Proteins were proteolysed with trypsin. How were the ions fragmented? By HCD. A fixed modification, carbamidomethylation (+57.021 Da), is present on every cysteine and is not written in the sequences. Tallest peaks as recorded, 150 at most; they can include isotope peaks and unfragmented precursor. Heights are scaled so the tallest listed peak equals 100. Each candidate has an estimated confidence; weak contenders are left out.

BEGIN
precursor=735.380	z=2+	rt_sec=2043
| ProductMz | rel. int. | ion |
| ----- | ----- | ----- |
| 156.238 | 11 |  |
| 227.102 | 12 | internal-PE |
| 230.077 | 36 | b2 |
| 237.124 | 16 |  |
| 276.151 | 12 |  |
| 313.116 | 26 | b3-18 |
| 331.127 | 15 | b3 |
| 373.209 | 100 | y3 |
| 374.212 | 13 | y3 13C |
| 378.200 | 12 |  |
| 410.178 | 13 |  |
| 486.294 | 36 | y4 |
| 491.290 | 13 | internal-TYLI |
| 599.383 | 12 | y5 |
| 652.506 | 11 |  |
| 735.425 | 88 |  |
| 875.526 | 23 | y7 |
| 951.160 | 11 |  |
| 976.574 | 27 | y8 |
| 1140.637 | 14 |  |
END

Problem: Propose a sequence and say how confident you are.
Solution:
1. DNTYTYLILPEK (very strong)